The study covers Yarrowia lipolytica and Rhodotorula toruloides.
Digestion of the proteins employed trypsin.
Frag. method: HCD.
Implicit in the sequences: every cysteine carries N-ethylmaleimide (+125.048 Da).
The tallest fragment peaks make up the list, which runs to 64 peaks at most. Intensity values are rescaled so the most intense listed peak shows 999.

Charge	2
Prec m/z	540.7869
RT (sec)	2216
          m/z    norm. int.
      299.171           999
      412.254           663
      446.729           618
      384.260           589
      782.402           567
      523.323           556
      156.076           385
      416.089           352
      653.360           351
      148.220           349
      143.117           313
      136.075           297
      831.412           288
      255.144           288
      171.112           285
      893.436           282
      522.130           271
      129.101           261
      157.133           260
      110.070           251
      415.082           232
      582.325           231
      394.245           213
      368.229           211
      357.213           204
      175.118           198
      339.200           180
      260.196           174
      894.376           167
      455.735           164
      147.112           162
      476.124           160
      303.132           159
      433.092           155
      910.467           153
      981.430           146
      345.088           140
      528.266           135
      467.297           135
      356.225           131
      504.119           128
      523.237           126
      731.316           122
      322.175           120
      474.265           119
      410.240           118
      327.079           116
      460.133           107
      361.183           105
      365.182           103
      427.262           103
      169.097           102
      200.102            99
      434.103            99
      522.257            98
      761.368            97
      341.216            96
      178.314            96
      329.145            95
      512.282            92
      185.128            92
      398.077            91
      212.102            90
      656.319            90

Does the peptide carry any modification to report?
Nope.

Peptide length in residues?
The peptide is 10 residues long.

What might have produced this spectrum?
VAQEADVIVH
How sure: almost certain

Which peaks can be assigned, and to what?
110.070 = imm(H); 143.117 = a2; 156.076 = y1; 171.112 = b2; 255.144 = y2; 299.171 = b3; 329.145 = int AQE; 368.229 = y3; 446.729 = y8-H2O^2+; 455.735 = y8^2+; 467.297 = y4; 582.325 = y5; 653.360 = y6; 782.402 = y7; 893.436 = y8-NH3; 910.467 = y8